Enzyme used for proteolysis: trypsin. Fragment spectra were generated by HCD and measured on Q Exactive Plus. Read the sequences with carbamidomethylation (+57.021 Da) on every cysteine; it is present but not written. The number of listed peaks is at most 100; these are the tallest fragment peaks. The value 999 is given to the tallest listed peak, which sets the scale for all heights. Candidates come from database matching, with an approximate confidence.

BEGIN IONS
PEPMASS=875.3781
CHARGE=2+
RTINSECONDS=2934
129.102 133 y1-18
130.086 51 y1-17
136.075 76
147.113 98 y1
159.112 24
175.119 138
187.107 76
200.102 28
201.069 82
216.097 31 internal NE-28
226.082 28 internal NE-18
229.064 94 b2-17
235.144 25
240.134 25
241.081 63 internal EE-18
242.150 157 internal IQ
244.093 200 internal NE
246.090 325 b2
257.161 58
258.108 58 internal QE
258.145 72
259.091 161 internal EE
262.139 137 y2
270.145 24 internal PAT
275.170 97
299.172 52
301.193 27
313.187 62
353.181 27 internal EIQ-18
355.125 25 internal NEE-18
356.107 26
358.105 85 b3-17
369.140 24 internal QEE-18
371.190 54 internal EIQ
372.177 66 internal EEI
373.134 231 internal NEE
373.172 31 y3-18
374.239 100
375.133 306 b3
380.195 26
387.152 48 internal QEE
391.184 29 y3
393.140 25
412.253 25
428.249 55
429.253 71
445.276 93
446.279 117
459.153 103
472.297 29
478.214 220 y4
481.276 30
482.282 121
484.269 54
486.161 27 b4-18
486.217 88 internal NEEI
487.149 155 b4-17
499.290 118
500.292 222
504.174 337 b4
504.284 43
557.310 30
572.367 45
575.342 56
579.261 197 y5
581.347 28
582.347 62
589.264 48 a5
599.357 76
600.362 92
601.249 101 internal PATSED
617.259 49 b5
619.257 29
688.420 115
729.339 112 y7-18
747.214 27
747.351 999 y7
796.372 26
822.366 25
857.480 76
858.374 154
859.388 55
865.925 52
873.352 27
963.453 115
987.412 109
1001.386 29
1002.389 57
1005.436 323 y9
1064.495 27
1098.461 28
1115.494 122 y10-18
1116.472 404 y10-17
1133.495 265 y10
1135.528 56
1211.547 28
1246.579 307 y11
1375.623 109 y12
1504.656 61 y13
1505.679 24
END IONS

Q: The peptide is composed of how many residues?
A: Residues: 15.

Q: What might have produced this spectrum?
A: MNEEIQEEPATSEDK
Probability correct: 99%

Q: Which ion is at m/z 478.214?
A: At m/z 478.214 the ion is y4, which denotes the last 4 residues (SEDK), charge 1+.